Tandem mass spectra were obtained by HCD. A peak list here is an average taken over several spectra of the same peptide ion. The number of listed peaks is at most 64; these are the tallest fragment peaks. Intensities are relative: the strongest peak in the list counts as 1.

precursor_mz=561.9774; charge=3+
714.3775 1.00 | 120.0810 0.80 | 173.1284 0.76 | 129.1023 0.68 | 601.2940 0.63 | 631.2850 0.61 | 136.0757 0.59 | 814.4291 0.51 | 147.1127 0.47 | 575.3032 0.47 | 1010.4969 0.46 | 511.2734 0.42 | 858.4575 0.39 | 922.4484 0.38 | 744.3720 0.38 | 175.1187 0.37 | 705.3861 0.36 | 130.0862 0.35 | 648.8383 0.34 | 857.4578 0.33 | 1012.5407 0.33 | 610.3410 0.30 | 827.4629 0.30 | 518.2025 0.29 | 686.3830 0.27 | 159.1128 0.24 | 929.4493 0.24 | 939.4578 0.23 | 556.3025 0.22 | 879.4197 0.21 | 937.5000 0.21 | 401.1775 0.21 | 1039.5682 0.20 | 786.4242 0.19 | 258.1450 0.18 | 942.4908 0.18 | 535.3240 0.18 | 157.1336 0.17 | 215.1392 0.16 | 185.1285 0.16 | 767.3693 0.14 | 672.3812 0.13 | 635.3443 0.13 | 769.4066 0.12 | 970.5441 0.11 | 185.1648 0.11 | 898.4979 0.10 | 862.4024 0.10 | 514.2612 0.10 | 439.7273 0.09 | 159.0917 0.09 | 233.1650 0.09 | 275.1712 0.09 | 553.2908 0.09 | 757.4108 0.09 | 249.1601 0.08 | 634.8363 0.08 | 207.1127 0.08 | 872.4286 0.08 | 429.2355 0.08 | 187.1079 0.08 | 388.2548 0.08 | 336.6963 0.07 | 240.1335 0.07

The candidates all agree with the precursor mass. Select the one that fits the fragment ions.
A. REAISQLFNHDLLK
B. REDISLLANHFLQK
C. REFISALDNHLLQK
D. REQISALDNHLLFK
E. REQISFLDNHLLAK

B.

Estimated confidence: very high
Fragment ions: 120.0810 imm F; 129.1023 y1-H2O+; 130.0862 y1-NH3+; 147.1127 y1+; 157.1336 LA-CO internal; 185.1285 LA internal; 258.1450 y2-NH3+; 275.1712 y2+; 336.6963 y5++; 388.2548 y3+; 401.1775 b3+; 429.2355 y7++; 514.2612 b4+; 535.3240 y4+; 556.3025 parent-NH3+++; 575.3032 b10++; 601.2940 b5+; 648.8383 b11++; 672.3812 y5+; 686.3830 a6+; 705.3861 b12++; 714.3775 b6+; 769.4066 b13++; 786.4242 y6+; 827.4629 b7+; 857.4578 y7+; 898.4979 b8+; 970.5441 y8+; 1012.5407 b9+